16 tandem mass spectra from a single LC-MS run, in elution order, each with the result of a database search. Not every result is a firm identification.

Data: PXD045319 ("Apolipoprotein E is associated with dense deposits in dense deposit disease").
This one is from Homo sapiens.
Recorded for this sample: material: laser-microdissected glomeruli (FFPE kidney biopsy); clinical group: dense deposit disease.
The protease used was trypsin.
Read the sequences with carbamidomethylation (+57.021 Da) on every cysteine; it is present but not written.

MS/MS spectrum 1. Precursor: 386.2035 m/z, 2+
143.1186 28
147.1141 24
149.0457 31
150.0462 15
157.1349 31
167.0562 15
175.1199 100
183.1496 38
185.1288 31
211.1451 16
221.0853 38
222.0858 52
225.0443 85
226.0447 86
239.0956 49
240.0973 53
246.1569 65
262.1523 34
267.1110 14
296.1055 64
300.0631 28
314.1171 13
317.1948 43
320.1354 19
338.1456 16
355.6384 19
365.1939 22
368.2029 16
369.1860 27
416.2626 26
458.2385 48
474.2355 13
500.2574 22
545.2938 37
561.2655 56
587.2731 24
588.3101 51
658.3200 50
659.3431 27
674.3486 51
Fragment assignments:
a2 157.1349
y1 175.1199
b2 185.1288
y2 246.1569
y4 458.2385
y5 587.2731
y6 658.3200
Match: IAEPDAR
Estimated confidence: 90%
Runners-up: PLSPDSR, probability 5%
Elemental formula: C32H54N10O12 | Error: +0.2 ppm | Taxon: Homo sapiens | Order not shown by the fragments: P4-D5

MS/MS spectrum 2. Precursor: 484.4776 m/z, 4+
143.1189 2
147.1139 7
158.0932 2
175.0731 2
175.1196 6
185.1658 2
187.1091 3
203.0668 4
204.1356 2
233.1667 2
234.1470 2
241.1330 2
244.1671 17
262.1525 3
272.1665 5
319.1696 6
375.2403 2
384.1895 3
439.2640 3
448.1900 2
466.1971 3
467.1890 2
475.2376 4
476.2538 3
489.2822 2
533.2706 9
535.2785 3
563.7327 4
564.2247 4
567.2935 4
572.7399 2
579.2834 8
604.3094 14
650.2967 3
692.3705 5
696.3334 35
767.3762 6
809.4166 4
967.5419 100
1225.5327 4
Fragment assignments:
y1 147.1139
y2-NH3 187.1091
y2 204.1356
y4-H2O 448.1900
y4 466.1971
b10-H2O(2+) 563.7327
b10-NH3(2+) 564.2247
b10(2+) 572.7399
y5 579.2834
y6 692.3705
b11-H2O 1225.5327
Match: KCHTCQNGGTVILM[Oxidation]DGK
Estimated confidence: 90%
Elemental formula: C77H131N25O27S3 | Error: +0.2 ppm | Taxon: Homo sapiens | Order not shown by the fragments: K1-T10, M14-D15

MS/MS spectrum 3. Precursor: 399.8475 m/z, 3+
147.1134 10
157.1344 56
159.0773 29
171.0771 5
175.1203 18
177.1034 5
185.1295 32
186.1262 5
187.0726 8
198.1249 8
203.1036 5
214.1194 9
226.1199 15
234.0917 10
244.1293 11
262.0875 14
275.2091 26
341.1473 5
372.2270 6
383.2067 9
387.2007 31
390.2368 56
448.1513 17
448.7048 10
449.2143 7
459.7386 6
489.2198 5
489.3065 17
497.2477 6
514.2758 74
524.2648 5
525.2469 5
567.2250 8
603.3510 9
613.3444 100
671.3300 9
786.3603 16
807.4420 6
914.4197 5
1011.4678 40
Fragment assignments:
a2 159.0773
y1 175.1203
b2 187.0726
internal-PQD 341.1473
y3 387.2007
y7-H2O(2+) 448.7048
y4 524.2648
y5 671.3300
y6 786.3603
y7 914.4197
y8 1011.4678
Match: DAPQDFHPDR
Estimated confidence: 99%
Elemental formula: C51H72N16O18 | Error: -0.3 ppm | Taxon: Homo sapiens | Order not shown by the fragments: D1-A2, P8-D9
Further peaks fit a co-eluting peptide: CTEGFNVDKK, 3+, precursor 399.86. Ions: y1 147.1134, b2 262.0875, y2 275.2091, y3 390.2368, b4 448.1513, y4 489.3065, y5 603.3510, y7 807.4420

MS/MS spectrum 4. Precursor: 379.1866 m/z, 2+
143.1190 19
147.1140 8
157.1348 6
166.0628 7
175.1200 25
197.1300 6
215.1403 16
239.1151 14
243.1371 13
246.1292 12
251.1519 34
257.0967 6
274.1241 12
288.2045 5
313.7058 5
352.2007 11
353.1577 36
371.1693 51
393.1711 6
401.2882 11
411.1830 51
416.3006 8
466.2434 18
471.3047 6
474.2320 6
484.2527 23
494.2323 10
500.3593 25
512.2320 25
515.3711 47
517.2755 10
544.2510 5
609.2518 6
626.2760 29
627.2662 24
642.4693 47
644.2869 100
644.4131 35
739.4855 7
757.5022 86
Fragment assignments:
y1 147.1140
a3 246.1292
b3 274.1241
b4-H2O 393.1711
b4 411.1830
y4-H2O 466.2434
y4 484.2527
Match: AMAHEAK
Estimated confidence: 70%
Runners-up: something unlisted, probability 30%

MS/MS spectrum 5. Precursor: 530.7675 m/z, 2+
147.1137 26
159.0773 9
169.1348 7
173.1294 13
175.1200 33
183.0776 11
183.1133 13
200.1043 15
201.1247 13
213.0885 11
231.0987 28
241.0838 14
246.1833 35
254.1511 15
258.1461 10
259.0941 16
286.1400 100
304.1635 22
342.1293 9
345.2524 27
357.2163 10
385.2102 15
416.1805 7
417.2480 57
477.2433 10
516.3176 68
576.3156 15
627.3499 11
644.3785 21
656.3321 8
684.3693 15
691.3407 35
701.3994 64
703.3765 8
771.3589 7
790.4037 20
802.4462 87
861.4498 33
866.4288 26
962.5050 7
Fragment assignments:
internal-TG 159.0773
y1 175.1200
a2 231.0987
b2-H2O 241.0838
b2 259.0941
y2 304.1635
b3-H2O 342.1293
internal-ETGQ 416.1805
y3 417.2480
y4 516.3176
y5-NH3 627.3499
y5 644.3785
y6-NH3 684.3693
y6 701.3994
y7 802.4462
Match: EETGQVLER
Estimated confidence: 99%
Elemental formula: C43H73N13O18 | Error: +0.7 ppm | Taxon: Homo sapiens | Order not shown by the fragments: none

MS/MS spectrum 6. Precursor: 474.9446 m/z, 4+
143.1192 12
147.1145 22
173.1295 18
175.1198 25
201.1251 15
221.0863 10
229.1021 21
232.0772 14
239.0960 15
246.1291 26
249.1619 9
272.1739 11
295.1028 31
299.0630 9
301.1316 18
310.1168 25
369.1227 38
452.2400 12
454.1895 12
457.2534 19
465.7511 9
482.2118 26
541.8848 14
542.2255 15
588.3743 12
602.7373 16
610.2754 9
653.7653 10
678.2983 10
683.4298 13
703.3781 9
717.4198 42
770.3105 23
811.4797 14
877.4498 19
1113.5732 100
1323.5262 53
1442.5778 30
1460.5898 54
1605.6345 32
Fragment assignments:
y1 175.1198
a2 246.1291
y6(2+) 454.1895
y3 482.2118
y12(3+) 541.8848
y9-H2O(2+) 602.7373
y4 610.2754
y5 770.3105
y10 1323.5262
y11-H2O 1442.5778
y11 1460.5898
y12-H2O 1605.6345
Match: CLYHTEGEHCQFCR
Estimated confidence: 99%
Elemental formula: C78H113N25O25S3 | Error: -0.5 ppm | Taxon: Homo sapiens | Order not shown by the fragments: C1-L2, T5-E8, F12-C13

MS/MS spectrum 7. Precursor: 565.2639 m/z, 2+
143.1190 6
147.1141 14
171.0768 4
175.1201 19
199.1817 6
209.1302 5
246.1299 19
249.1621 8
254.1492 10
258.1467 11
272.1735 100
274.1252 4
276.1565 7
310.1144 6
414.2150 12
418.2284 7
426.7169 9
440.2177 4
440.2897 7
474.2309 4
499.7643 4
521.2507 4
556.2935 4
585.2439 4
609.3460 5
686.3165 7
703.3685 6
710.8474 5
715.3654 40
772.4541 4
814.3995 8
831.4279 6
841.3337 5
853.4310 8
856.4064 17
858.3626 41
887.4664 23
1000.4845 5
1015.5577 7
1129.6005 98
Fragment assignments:
y1 175.1201
a2 246.1299
y2 272.1735
b2 274.1252
internal-HGD 310.1144
b6 686.3165
y8 856.4064
b8 858.3626
Match: CIAGFHGDPR
Estimated confidence: 90%
Elemental formula: C48H72N16O14S | Error: -0.2 ppm | Taxon: Homo sapiens | Order not shown by the fragments: C1-I2, A3-H6, G7-D8

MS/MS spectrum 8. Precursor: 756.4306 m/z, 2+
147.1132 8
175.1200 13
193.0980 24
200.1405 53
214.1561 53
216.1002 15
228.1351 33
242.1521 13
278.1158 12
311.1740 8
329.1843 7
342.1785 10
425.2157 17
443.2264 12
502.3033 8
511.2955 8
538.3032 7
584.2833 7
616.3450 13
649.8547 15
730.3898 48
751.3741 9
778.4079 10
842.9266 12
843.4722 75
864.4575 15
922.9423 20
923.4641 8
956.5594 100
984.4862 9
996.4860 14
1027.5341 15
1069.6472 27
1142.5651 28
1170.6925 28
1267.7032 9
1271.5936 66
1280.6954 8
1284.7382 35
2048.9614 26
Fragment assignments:
y1 147.1132
a2 200.1405
internal-QI-CO 214.1561
internal-NT 216.1002
b2 228.1351
internal-QI 242.1521
internal-LNT-H2O 311.1740
internal-LNT 329.1843
b3 342.1785
b4-H2O 425.2157
b4 443.2264
y4 502.3033
b5-H2O 538.3032
y5 616.3450
y6 730.3898
y7 843.4722
y8 956.5594
y9 1069.6472
y10 1170.6925
y11-NH3 1267.7032
y11 1284.7382
Match: NLNTLLLNNNQIK
Estimated confidence: 99%
Elemental formula: C65H114N20O21 | Error: -0.1 ppm | Taxon: Homo sapiens | Order not shown by the fragments: N1-L2, N10-I12

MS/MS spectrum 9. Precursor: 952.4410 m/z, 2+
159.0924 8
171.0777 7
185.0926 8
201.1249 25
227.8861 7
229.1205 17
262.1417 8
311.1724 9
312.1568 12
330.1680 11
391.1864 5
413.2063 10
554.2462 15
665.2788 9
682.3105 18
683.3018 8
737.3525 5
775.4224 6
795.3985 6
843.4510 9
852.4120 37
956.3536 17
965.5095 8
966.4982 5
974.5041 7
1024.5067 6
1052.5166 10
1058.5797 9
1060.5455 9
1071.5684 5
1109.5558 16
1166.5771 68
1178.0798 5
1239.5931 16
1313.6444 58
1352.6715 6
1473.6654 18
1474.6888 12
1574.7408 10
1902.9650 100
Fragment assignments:
a2 201.1249
b2 229.1205
y2 262.1417
b3-H2O 312.1568
b3 330.1680
y3 391.1864
b4-H2O 413.2063
y4 554.2462
y5-NH3 665.2788
y5 682.3105
y13(2+) 737.3525
y6 795.3985
y7 852.4120
y8 965.5095
y9 1052.5166
y10 1109.5558
y11 1166.5771
y12 1313.6444
y13 1473.6654
y14 1574.7408
Match: DITTCFGGSLGIQYEDK
Estimated confidence: 99%
Elemental formula: C82H126N20O30S | Error: +0.3 ppm | Taxon: Homo sapiens | Order not shown by the fragments: D1-I2, D16-K17

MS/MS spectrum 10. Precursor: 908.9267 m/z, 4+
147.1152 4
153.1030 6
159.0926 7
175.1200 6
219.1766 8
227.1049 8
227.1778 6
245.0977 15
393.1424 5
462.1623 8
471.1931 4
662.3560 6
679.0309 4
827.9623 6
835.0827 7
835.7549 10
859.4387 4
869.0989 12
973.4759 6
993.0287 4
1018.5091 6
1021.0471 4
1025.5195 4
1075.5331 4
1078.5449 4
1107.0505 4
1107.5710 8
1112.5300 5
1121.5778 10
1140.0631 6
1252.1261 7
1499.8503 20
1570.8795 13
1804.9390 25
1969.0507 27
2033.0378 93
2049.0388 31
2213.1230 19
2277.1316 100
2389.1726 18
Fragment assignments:
immonium W 159.0926
y1 175.1200
internal-PE 227.1049
internal-PM[Oxidation] 245.0977
b3 393.1424
b4-H2O 462.1623
y22(3+) 835.0827
y22(2+) 1252.1261
y13 1499.8503
y14 1570.8795
y16 1804.9390
y18 2049.0388
y20-CH4SO 2213.1230
y20 2277.1316
Match: NDYSYWLSTPEPMPM[Oxidation]SM[Oxidation]APITGENIRPFISR
Estimated confidence: 50%
Runners-up: NDYSYWLSTPEPM[Oxidation]PMSM[Oxidation]APITGENIRPFISR, probability 20%; NDYSYWLSTPEPM[Oxidation]PM[Oxidation]SMAPITGENIRPFISR, probability 15%
Taxon: Homo sapiens

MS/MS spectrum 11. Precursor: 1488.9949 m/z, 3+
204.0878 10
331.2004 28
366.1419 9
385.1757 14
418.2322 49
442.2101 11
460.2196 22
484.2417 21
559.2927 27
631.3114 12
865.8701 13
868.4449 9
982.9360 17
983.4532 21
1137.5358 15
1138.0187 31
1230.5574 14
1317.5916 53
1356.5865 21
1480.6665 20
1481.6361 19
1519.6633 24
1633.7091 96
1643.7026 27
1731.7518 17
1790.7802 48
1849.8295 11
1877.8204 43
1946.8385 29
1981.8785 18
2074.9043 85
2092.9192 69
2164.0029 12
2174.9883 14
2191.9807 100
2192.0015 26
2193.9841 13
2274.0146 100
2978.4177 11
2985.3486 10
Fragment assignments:
y3 331.2004
internal-PTGE 385.1757
y4 418.2322
internal-PFSQ 460.2196
internal-PTGEV 484.2417
internal-PFSQV 559.2927
internal-PTGEVF 631.3114
b14(2+) 865.8701
b7 868.4449
b16(2+) 982.9360
y10 1230.5574
y11 1317.5916
b11 1356.5865
y12 1480.6665
b12 1519.6633
b13 1633.7091
y13 1643.7026
y14 1790.7802
a15 1849.8295
b15 1877.8204
b16-H2O 1946.8385
b17-H2O 2074.9043
b17 2092.9192
b18-NH3 2174.9883
b18 2191.9807
y19 2274.0146
b25 2985.3486
Match: IHHGFLYDEEDYNPFSQVPTGEVFYYSCEYNFVSPSK
Estimated confidence: 90%
Elemental formula: C207H278N46O64S | Error: -0.1 ppm | Taxon: Homo sapiens | Order not shown by the fragments: I1-Y7, D8-D11, P19-V23, C28-V33, P35-K37

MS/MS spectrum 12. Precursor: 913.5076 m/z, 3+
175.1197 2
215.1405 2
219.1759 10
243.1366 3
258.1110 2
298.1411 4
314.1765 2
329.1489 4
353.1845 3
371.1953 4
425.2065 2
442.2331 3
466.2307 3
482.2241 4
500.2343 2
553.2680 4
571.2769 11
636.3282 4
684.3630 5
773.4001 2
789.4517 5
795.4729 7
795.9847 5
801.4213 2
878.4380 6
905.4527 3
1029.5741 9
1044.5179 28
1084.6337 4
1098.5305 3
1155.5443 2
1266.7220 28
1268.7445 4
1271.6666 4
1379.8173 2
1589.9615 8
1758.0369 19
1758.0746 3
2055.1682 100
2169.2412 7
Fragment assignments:
y1 175.1197
a2 215.1405
b2 243.1366
internal-QE 258.1110
internal-PEA 298.1411
internal-QEA 329.1489
b3-H2O 353.1845
b3 371.1953
internal-LQEA 442.2331
internal-PEAPA 466.2307
b4-H2O 482.2241
b4 500.2343
b5-H2O 553.2680
b5 571.2769
b6 684.3630
y15(2+) 795.4729
y21(2+) 1084.6337
y12 1266.7220
y13 1379.8173
y15 1589.9615
y17 1758.0369
y20 2055.1682
Match: ELQEALPEAPAPLLPHITATSLLGTR
Estimated confidence: 90%
Elemental formula: C123H204N32O38 | Error: -0.2 ppm | Taxon: Homo sapiens | Order not shown by the fragments: E1-L2, P7-A9, P10-A11, P12-L13, P15-T25

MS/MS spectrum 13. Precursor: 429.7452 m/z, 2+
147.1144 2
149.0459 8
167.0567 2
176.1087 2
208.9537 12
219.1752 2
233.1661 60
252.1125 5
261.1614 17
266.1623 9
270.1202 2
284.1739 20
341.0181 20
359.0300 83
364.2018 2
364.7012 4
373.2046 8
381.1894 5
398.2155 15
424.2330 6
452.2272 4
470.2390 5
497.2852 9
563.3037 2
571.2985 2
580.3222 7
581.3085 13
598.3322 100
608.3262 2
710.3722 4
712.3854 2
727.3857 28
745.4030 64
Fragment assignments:
y1 147.1144
a2 233.1661
internal-NH 252.1125
b2 261.1614
y2-H2O 266.1623
y2 284.1739
y6-H2O(2+) 364.2018
y6(2+) 373.2046
y3-NH3 381.1894
y3 398.2155
internal-TVNH 452.2272
y4 497.2852
y5-H2O 580.3222
y5-NH3 581.3085
y5 598.3322
b6 712.3854
y6-H2O 727.3857
y6 745.4030
Match: IFTVNHK
Estimated confidence: 99%
Elemental formula: C40H63N11O10 | Error: -0.1 ppm | Taxon: Homo sapiens | Order not shown by the fragments: none

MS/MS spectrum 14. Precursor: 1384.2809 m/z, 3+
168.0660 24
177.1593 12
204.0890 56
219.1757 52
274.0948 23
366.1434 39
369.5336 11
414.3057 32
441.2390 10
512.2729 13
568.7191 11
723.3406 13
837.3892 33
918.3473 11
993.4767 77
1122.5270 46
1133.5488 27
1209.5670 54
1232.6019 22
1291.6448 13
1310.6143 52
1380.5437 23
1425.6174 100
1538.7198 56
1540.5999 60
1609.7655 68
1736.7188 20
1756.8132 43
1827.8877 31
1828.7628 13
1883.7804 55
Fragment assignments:
internal-PTEL 441.2390
internal-PTELA 512.2729
y6 723.3406
y7 837.3892
y9 993.4767
y10 1122.5270
y11 1209.5670
y12 1310.6143
b11 1380.5437
y13 1425.6174
y14 1538.7198
b12 1540.5999
y15 1609.7655
b14 1736.7188
y16 1756.8132
y17 1827.8877
b15 1883.7804
Match: DKCPCCYGPLECPVFPTELAFALDTSEGVNQDTFGR
Estimated confidence: 90%
Elemental formula: C179H268N46O60S4 | Error: -0.2 ppm | Taxon: Homo sapiens | Order not shown by the fragments: D1-E11, P13-V14, P16-L19, G28-V29, Q31-R36

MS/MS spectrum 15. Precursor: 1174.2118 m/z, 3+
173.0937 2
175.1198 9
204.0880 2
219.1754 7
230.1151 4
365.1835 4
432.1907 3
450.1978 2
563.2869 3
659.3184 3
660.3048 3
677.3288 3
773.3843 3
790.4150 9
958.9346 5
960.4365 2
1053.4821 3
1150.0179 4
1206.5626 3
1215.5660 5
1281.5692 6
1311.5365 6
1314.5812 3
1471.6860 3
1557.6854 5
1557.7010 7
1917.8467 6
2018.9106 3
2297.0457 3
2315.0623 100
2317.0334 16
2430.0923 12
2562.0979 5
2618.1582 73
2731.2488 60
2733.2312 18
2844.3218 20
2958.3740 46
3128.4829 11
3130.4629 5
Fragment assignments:
b2 173.0937
y1 175.1198
b3 230.1151
b5-H2O 432.1907
b5 450.1978
b6 563.2869
b7-H2O 659.3184
b7-NH3 660.3048
b7 677.3288
b8-NH3 773.3843
b8 790.4150
y15(2+) 958.9346
y20(2+) 1215.5660
y12 1557.6854
y19-H2O 2297.0457
y19 2315.0623
y20 2430.0923
y22 2618.1582
y23 2731.2488
y24 2844.3218
y25 2958.3740
y27 3128.4829
Match: TAGYGINILGMDPLSTPFDNEFYNGLCNRDR
Estimated confidence: 90%
Elemental formula: C153H230N42O50S2 | Error: -1.5 ppm | Taxon: Homo sapiens | Order not shown by the fragments: T1-A2, G10-M11, P13-T16, P17-D19, N20-D30

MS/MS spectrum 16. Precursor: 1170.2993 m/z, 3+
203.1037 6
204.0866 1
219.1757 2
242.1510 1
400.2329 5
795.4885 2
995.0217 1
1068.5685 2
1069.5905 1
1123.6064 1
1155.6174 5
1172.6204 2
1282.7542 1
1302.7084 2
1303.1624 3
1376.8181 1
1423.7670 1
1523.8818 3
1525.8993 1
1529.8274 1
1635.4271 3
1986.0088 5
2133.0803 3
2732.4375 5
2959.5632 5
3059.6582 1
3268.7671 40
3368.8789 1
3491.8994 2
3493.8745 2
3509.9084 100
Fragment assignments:
b3 242.1510
y4 400.2329
y8 795.4885
y11 1068.5685
y12 1155.6174
b13 1376.8181
b14 1523.8818
y19 1986.0088
y20 2133.0803
Match: AAVPIVNLKDELLFPSWEALFSGSEGPLKPGAR
Estimated confidence: 60%
Runners-up: something unlisted, probability 40%